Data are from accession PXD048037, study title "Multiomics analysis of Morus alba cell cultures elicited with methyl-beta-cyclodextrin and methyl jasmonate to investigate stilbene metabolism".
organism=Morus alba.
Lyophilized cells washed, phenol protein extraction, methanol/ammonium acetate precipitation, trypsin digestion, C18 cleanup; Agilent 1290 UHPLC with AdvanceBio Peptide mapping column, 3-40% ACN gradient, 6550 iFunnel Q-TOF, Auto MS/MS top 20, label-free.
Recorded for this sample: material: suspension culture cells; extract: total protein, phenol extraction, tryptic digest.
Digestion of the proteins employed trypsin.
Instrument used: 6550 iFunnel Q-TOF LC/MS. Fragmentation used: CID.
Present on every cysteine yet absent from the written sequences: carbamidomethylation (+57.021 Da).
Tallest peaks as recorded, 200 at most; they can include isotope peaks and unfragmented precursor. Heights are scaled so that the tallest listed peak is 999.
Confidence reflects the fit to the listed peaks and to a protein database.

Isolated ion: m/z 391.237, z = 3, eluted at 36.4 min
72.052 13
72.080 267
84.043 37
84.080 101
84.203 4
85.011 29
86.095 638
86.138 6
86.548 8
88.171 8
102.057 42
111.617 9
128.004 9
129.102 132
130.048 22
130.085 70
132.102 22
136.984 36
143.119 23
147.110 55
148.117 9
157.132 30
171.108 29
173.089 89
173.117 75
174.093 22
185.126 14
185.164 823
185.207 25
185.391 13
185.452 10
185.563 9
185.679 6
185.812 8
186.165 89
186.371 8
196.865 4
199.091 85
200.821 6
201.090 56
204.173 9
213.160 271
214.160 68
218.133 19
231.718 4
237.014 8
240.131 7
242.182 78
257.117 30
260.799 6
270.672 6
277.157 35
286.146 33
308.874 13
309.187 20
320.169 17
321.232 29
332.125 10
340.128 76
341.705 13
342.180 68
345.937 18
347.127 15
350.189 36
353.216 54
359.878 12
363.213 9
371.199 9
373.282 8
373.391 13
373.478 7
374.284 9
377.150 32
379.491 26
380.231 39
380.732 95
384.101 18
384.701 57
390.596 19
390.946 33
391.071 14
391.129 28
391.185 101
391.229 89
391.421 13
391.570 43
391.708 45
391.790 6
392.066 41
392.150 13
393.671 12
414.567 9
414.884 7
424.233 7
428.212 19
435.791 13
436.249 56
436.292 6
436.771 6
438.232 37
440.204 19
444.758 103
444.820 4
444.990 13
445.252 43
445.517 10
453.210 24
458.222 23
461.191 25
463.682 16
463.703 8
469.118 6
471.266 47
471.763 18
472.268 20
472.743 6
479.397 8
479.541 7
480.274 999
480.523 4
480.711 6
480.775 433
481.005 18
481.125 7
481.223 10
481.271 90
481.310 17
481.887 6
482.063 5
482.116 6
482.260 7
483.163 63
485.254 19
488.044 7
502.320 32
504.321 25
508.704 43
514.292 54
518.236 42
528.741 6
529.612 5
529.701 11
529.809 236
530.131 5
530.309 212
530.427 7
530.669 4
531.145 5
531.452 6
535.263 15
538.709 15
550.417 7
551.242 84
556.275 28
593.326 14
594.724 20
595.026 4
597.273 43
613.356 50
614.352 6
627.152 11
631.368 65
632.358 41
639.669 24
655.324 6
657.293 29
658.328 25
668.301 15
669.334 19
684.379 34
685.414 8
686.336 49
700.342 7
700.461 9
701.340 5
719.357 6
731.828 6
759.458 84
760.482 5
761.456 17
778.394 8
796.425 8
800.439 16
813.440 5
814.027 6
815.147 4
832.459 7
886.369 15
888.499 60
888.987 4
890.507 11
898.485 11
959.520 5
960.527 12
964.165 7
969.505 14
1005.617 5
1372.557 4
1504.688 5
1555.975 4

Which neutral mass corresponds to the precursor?
1170.689 Da; that is (m/z − 1.00728) times 3.

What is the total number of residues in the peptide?
Length: 10 residues.

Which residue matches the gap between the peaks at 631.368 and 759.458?
Delta = 128.090; match: lysine (K) (residue mass 128.095).

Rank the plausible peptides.
LVAEKEELLK [firm, 99%]

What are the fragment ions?
373.282 y3; 502.320 y4; 631.368 y5; 759.458 y6; 380.231 y6(2+); 888.499 y7; 444.758 y7(2+); 480.274 y8(2+); 529.809 y9(2+); 213.160 b2; 129.102 y1-H2O; 130.085 y1-NH3; 613.356 y5-H2O; 436.249 y7-NH3(2+); 471.266 y8-H2O(2+); 185.164 a2; 458.222 int AEKE; 72.080 imm V; 84.080 imm K-NH3; 86.095 imm L/I; 102.057 imm E; 480.775 y8(2+) 13C; 530.309 y9(2+) 13C

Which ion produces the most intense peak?
m/z 480.274 is y8(2+): the last 8 residues (AEKEELLK), charge 2+.